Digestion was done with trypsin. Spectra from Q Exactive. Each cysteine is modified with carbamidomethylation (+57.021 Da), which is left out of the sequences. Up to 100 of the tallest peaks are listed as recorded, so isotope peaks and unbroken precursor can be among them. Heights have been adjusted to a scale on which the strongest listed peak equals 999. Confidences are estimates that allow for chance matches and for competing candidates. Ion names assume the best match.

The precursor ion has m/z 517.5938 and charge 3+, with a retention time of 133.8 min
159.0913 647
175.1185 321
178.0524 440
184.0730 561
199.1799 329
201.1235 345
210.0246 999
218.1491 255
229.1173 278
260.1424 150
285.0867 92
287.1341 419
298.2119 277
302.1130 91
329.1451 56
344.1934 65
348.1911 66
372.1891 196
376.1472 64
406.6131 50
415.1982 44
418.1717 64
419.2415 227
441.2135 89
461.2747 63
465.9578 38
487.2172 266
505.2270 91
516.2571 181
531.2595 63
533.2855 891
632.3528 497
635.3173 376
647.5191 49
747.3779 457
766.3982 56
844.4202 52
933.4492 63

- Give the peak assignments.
  175.12 y_1 +R; 419.24 y_3 +ML; 533.29 y_4 +N; 632.35 y_5 +V; 747.38 y_6 +D; 933.45 y_7 +W; 505.23 b_4; 372.19 b_3-H2O; 487.22 b_4-H2O; 201.12 int. LD-CO; 229.12 int. LD; 302.11 int. WD; 329.15 int. DVN; 415.20 int. DIW; 159.09 imm(W)

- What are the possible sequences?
  #1 EFLDIWDVNMLR, 99%

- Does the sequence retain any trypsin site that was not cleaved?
  Zero missed sites.

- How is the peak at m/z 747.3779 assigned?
  The peak at m/z 747.3779 comes from y_6, that is, the last 6 residues (DVNMLR), charge 1+.

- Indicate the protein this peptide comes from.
  protein-glutamine gamma-glutamyltransferase (LOC106577836, A0A1S3N872), residues 53 to 64; it is shared, with other genes numbering 1.

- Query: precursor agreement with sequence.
  Error -0.2 ppm vs. calculated m/z 517.5939.